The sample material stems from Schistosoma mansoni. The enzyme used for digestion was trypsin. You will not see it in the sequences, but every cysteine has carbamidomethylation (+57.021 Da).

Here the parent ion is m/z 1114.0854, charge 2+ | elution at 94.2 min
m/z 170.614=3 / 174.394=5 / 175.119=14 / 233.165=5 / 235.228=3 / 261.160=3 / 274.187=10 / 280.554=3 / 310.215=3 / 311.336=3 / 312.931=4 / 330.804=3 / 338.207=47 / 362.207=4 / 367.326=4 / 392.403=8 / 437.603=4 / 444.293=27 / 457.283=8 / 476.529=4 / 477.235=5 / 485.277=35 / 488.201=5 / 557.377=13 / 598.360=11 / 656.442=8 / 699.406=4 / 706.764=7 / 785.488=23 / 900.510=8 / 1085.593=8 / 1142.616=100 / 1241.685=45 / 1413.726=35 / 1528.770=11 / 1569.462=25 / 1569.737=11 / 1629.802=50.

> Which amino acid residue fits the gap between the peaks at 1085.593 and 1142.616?
Gap: 57.023 | Match: glycine (G) | Residue mass: 57.021

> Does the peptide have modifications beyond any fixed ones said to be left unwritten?
Yes (cyclisation to pyroglutamate on the N-terminus).

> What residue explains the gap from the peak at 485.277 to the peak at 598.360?
The residue mass of leucine or isoleucine (L/I) is 113.084, which matches the gap of 113.083.

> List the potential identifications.
#1 [Gln->pyro-Glu]-QIIFLTDGDVGNADEVIGLVR (99%)

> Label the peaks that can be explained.
175.119: y(1)
233.165: int(IF-28)
261.160: int(IF)
274.187: y(2)
310.215: a(3)
338.207: b(3)
362.207: int(FLT)
444.293: y(4)
457.283: a(4)
477.235: int(FLTD)
485.277: b(4)
557.377: y(5)
598.360: b(5)
656.442: y(6)
699.406: b(6)
785.488: y(7)
900.510: y(8)
1085.593: y(10)
1142.616: y(11)
1241.685: y(12)
1413.726: y(14)
1528.770: y(15)
1629.802: y(16)

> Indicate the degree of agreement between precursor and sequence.
The theoretical value, m/z 1114.0839, yields a relative error of +1.4 ppm.

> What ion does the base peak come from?
Peak at m/z 1142.616, assigned y(11): the last 11 residues (GNADEVIGLVR), charge 1+.

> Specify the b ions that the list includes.
b3, b4, b5 and b6.